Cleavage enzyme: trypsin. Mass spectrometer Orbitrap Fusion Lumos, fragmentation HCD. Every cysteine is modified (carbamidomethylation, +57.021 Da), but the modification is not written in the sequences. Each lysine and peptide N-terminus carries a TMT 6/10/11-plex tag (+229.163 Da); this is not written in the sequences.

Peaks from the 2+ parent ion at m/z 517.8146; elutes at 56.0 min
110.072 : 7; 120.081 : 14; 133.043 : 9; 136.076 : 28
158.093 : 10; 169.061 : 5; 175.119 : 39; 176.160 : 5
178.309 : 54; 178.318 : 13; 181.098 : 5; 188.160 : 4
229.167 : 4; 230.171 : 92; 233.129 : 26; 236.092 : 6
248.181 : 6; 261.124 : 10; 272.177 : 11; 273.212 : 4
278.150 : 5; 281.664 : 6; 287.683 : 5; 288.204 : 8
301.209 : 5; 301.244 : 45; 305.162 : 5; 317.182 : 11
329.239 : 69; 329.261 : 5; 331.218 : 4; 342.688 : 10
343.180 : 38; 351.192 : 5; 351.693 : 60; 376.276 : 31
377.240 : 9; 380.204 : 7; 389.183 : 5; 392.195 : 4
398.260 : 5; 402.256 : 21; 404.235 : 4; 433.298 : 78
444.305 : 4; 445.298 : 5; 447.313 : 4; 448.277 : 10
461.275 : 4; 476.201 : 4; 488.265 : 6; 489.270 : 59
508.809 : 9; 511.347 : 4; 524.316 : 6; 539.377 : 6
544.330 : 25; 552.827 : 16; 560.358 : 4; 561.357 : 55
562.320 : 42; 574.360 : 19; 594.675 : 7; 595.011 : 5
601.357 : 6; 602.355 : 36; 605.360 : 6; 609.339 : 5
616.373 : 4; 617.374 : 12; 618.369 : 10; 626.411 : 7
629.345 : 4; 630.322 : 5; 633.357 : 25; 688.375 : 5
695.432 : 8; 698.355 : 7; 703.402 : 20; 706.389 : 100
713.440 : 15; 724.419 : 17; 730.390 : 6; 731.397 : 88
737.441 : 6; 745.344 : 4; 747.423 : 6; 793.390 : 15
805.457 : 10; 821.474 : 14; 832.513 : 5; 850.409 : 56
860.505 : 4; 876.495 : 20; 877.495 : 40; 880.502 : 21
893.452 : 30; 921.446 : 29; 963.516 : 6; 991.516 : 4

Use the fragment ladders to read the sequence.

The 2+ precursor ion, m/z 517.8146, has neutral mass 1033.615 Da.

y ladder, starting at 19.018 for water plus a proton, read from the C-terminus:
y1 175.119: +156.101 = R
y? 609.339: +434.220 = an unassigned stretch
y? 706.389: +97.050 = P
Subtracting the last y ion from MH+: 328.23 = V with the terminal +229.16

With a proton (1.007) as the starting point, the b ladder from the N-terminus reads:
b1 329.239: +328.232 = V with the terminal +229.16
b3 539.377: +210.138 = perhaps L/I + P (order unknown)
b4 626.411: +87.034 = S
b5 713.440: +87.029 = S
b6 860.505: +147.065 = F
Subtracting water and the last b ion from MH+: 156.11 = R

Between the cleavages of b 539.377 and y 609.339, by the precursor mass: 113.09 = L/I

Peptide matched to the spectrum: VPLSSFR, computed mass 1033.612 Da. Telling L from I takes more than these masses.

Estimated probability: 95%
Identified fragments: 706.389: y(6); 230.171: intact tag; 329.239: b(1); 301.244: a(1); 175.119: y(1); 713.440: b(5); 120.081: imm. F; 158.093: y(1)-NH3; 508.809: prec-H2O++; 695.432: b(5)-H2O; 626.411: b(4); 539.377: b(3); 832.513: a(6); 305.162: y(2)-NH3; 688.375: y(6)-H2O; 609.339: y(5); 392.195: y(3)-NH3; 860.505: b(6)
Probable second peptide in the scan: VCIEPYQGK [z=3] - 376.276: y(1); 433.298: y(2); 489.270: b(2); 561.357: y(3); 602.355: b(3); 724.419: y(4); 731.397: b(4); 821.474: y(5); 991.516: b(6)